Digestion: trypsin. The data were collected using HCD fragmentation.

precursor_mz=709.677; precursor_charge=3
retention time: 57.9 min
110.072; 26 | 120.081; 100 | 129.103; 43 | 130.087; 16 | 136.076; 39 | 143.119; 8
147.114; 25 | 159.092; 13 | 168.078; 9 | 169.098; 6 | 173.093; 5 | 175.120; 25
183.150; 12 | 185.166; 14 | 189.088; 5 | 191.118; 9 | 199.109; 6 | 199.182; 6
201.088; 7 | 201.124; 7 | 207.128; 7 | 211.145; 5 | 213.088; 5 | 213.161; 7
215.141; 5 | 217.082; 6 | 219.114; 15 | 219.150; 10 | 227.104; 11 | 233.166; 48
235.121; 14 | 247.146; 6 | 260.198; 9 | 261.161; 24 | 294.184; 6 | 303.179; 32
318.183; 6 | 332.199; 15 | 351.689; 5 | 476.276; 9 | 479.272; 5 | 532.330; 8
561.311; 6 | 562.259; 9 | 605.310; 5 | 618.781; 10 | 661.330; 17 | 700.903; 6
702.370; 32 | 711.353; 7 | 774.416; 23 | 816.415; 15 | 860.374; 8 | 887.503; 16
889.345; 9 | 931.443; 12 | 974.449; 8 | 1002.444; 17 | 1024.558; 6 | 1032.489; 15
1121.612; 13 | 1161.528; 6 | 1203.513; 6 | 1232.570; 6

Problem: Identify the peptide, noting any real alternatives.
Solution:
- FIAFVSTEAETDNPESELK | high

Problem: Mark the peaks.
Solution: 147.11 (y1+) | 260.20 (y2+) | 476.28 (y4+) | 702.37 (y6+) | 351.69 (y6++) | 816.42 (y7+) | 931.44 (y8+) | 1032.49 (y9+) | 1161.53 (y10+) | 1232.57 (y11+) | 261.16 (b2+) | 332.20 (b3+) | 479.27 (b4+) | 129.10 (y1-H2O+) | 130.09 (y1-NH3+) | 233.17 (a2+) | 318.18 (int AFV) | 120.08 (F immonium)